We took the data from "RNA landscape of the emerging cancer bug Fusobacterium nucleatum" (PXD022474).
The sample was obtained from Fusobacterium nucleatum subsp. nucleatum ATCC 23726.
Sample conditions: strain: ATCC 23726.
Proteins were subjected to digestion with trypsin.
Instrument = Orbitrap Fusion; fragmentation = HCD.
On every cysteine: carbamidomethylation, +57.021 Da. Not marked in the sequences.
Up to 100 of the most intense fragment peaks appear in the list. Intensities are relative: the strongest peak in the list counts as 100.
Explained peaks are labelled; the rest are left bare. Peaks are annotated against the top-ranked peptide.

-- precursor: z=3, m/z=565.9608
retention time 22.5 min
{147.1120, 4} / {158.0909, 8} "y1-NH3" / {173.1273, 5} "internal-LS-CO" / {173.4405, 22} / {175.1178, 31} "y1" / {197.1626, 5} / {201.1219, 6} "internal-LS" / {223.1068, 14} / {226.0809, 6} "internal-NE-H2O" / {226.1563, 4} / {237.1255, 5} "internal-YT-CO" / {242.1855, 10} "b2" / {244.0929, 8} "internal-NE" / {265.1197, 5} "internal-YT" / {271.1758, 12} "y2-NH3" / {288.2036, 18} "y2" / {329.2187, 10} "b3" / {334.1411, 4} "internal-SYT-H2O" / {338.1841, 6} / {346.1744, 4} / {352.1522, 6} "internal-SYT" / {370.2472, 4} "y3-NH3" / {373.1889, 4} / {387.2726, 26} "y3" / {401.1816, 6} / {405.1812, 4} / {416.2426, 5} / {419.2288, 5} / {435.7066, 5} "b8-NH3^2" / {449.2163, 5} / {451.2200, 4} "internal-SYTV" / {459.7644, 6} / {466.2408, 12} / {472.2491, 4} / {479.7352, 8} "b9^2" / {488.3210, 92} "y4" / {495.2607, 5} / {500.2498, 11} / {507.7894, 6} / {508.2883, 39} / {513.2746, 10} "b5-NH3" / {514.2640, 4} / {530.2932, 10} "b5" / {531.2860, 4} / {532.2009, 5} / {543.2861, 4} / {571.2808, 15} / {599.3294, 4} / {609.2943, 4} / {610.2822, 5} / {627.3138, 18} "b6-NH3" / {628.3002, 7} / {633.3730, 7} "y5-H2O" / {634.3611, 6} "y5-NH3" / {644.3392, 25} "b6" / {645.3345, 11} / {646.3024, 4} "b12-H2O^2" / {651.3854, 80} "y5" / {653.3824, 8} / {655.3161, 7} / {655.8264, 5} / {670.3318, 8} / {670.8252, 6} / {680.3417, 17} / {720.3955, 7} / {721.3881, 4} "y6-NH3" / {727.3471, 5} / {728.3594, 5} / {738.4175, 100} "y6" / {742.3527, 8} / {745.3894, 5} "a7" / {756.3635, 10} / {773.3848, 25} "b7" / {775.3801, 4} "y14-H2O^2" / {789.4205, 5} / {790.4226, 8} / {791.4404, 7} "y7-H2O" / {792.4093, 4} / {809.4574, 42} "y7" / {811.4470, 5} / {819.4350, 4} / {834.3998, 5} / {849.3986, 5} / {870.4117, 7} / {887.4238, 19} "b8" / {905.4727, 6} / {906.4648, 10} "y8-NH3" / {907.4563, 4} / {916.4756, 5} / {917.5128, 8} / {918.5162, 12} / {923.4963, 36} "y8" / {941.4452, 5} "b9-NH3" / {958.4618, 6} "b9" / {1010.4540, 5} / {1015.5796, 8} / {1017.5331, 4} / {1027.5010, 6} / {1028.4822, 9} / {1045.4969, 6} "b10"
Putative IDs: {"KLSSNNENASYTVLR": "99%"}
Mods: none; Molecular formula: C71H118N22O26; Share of listed intensity explained: 62%; Protein: FAD dependent oxidoreductase (fixC, D5REM2); Residues: 94-108; Protein's organism: Fusobacterium nucleatum